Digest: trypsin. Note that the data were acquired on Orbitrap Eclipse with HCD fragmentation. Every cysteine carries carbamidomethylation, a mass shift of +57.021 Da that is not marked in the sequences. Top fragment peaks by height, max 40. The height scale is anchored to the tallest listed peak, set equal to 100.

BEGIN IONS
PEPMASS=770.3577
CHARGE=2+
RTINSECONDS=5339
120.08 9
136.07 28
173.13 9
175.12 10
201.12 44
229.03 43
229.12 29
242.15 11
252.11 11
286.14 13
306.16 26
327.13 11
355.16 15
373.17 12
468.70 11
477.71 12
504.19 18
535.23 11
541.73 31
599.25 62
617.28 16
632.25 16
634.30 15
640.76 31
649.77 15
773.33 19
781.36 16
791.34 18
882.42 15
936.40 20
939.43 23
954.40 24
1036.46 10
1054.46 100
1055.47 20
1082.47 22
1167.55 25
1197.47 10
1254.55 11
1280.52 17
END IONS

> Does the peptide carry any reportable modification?
Yes. Mods: deamidation on N6.

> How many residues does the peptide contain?
Residue count: 14.

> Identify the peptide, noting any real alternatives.
1. DLGSLN[Deamidated]GTFVNDMR, 0.99

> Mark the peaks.
y9+: 1054.46
a2+: 201.12
b2+: 229.12
y2+: 306.16
y10+: 1167.55
y8+: 939.43
y6+: 781.36
y5-NH3+: 617.28
y7+: 882.42
b4-H2O+: 355.16
y5+: 634.30
b3+: 286.14
b4+: 373.17
y4+: 535.23
y1+: 175.12
y9-H2O+: 1036.46
imm(F): 120.08

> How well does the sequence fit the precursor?
Since the calculated m/z is 770.3590, the error works out to -1.7 ppm.

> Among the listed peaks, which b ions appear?
b2, b3 and b4.

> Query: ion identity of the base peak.
The identity of the m/z 1054.46 peak is y9+: the last 9 residues (NGTFVNDMR), charge 1+.